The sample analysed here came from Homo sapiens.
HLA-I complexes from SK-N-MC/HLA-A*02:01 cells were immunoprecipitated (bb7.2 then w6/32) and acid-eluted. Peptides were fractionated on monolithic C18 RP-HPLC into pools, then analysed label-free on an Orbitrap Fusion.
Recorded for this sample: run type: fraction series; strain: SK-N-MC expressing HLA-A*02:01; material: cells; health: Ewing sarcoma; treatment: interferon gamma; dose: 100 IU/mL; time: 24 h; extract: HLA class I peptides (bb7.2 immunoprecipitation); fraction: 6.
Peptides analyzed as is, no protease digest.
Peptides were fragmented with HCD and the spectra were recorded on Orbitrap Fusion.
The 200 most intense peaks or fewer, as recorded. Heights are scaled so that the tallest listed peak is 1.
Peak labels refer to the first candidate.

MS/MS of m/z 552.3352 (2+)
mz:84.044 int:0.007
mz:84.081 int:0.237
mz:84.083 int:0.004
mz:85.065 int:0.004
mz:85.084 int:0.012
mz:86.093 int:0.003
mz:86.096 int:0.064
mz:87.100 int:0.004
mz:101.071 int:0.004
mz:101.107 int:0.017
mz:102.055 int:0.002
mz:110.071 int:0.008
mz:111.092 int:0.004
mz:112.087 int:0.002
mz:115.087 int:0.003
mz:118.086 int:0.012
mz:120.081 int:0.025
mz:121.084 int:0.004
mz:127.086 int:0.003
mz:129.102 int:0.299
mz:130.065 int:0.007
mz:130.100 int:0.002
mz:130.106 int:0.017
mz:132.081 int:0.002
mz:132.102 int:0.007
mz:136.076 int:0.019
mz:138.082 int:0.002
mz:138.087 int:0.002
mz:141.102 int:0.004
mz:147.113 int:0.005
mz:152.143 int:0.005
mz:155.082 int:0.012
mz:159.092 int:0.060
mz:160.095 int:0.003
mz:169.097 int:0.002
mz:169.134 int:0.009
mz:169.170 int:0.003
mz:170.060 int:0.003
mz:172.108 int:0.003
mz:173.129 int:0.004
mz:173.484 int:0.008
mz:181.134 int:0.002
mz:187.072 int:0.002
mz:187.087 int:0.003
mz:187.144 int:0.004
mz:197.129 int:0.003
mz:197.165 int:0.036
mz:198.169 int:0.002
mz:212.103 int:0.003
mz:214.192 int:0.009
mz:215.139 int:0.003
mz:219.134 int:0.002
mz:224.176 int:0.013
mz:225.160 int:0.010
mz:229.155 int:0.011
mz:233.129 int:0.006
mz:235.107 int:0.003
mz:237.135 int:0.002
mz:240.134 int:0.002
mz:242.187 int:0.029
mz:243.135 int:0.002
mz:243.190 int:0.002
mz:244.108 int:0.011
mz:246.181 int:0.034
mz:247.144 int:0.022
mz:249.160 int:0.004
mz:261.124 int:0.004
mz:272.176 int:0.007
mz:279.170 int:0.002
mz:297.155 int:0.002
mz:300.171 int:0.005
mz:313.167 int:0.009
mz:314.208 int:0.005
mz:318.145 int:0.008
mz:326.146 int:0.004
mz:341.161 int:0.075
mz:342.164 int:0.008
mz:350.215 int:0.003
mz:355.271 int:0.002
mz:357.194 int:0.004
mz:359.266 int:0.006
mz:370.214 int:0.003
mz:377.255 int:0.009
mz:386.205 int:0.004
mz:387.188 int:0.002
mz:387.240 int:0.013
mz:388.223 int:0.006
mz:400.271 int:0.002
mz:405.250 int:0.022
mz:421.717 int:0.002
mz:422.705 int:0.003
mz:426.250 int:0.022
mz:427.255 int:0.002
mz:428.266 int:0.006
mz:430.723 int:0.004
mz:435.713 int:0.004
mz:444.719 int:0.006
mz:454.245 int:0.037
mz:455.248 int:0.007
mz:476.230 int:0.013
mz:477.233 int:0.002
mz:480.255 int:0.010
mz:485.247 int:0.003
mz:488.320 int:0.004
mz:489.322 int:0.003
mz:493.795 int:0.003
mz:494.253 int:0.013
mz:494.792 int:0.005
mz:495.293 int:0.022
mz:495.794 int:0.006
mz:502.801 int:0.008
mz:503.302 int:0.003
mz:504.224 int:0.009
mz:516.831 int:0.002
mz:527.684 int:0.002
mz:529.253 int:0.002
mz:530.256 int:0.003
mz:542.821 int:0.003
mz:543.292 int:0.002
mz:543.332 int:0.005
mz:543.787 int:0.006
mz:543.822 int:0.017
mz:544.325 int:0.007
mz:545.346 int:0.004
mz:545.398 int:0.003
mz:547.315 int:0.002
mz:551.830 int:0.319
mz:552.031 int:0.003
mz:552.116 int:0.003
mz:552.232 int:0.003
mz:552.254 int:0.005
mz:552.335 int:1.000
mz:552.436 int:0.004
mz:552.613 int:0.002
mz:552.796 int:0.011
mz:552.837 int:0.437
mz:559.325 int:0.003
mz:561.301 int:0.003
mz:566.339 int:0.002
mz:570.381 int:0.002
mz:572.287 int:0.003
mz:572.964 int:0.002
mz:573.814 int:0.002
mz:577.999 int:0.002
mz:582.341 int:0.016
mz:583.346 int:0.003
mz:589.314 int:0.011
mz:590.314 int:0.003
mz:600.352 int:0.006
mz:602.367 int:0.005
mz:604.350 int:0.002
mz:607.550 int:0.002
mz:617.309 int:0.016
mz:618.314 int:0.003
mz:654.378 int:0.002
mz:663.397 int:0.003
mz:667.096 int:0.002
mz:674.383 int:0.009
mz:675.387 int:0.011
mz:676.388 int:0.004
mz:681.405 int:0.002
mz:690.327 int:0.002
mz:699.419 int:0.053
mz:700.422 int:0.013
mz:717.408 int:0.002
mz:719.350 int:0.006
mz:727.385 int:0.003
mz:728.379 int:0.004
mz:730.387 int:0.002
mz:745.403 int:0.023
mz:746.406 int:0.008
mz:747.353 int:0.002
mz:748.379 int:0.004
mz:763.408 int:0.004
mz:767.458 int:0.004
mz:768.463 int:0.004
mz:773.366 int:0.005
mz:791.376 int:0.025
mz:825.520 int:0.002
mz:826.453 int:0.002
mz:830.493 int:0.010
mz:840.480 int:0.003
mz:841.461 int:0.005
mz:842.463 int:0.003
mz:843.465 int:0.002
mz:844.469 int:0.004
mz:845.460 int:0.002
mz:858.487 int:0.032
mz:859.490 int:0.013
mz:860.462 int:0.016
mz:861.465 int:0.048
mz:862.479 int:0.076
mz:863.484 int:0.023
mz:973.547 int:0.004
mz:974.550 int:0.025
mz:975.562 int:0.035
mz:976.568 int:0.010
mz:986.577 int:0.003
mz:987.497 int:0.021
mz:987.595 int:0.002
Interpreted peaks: 118.086: y1 +V | 246.181: y2 +K | 359.266: y3 +L | 545.346: y4 +W | 602.367: y5 +G | 699.419: y6 +P | 350.215: y6++ | 862.479: y7 +Y | 975.562: y8 +I | 242.187: b2 +KI | 405.250: b3 +Y | 559.325: b5 +PG | 745.403: b6 +W | 858.487: b7 +L | 986.577: b8 +K | 493.795: b8++ | 229.155: y2-NH3 | 845.460: y7-NH3 | 224.176: b2-H2O | 225.160: b2-NH3 | 387.240: b3-H2O | 388.223: b3-NH3 | 728.379: b6-NH3 | 840.480: b7-H2O | 841.461: b7-NH3 | 101.107: a1 | 214.192: a2 | 377.255: a3 | 717.408: a6 | 830.493: a7 | 543.332: precursor-H2O++ | 543.822: precursor-NH3++ | 552.335: precursor++ | 318.145: YPG internal | 341.161: PGW internal | 357.194: GWL internal | 454.245: PGWL internal | 504.224: YPGW internal | 582.341: PGWLK internal | 84.081: imm. K-NH3 | 86.096: imm. L/I | 136.076: imm. Y | 159.092: imm. W | 85.084: imm. K-NH3 isotope | 87.100: imm. L/I isotope | 160.095: imm. W isotope | 243.190: b2 isotope | 342.164: PGW internal isotope | 455.248: PGWL internal isotope | 544.325: precursor-NH3++ isotope | 583.346: PGWLK internal isotope | 700.422: y6 isotope | 746.406: b6 isotope | 842.463: b7-NH3 isotope | 843.465: b7-NH3 2nd isotope | 859.490: b7 isotope | 863.484: y7 isotope | 976.568: y8 isotope
Suggested sequence: KIYPGWLKV
Estimated confidence: very strong, 99%
Modifications: none | Theoretical neutral mass: 1102.6539 Da | Precursor error: +1.8 ppm | Share of listed intensity explained: 53% | Bond coverage: 8 of 8 | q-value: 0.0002 | Source protein: Diacylglycerol kinase theta (DGKQ, P52824) | Residues: 400-408 | Protein's organism: Homo sapiens | Neutral mass: 1102.656 Da | Order not shown by the fragments: none
Another precursor seems to contribute: KLWADRISL [z=2] - 132.102: y1 | 219.134: y2 | 428.266: b3 | 488.320: y4 | 674.383: y6 | 860.462: y7 | 973.547: y8